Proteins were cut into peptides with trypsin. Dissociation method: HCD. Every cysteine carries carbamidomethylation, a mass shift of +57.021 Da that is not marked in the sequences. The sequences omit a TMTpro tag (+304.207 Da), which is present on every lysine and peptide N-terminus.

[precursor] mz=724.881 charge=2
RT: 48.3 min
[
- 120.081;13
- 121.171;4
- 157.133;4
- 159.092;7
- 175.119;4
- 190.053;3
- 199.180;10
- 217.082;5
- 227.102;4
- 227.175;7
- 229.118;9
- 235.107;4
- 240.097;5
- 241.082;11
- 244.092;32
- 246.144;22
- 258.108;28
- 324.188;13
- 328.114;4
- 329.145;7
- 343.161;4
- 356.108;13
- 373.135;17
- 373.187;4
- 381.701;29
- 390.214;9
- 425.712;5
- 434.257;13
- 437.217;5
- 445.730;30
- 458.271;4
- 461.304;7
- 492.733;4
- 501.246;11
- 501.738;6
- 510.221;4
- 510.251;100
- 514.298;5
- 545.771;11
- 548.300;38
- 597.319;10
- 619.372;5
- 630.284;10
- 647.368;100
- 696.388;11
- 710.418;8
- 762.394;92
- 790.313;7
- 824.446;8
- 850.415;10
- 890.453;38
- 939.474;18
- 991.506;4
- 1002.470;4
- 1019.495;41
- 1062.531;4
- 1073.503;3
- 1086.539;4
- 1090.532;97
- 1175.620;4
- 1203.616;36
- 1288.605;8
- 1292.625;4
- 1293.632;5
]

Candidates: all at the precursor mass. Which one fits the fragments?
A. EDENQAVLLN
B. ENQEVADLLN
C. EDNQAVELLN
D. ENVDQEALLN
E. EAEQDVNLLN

Choice D, ENVDQEALLN.

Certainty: very strong, 99%
Peak labels:
| m/z | ion |
|---|---|
| 246.144 | y2 +LN |
| 434.257 | b1 +E |
| 548.300 | b2 +N |
| 647.368 | b3 +V |
| 762.394 | b4 +D |
| 890.453 | b5 +Q |
| 1019.495 | b6 +E |
| 1090.532 | b7 +A |
| 1203.616 | b8 +L |
| 229.118 | y2-NH3 |
| 1002.470 | b6-NH3 |
| 1073.503 | b7-NH3 |
| 619.372 | a3 |
| 991.506 | a6 |
| 1062.531 | a7 |
| 1175.620 | a8 |
| 199.180 | int. LL-CO |
| 227.175 | int. LL |
| 240.097 | int. QE-H2O |
| 244.092 | int. DQ |
| 258.108 | int. QE |
| 329.145 | int. NVD |
| 343.161 | int. VDQ |
| 373.135 | int. DQE |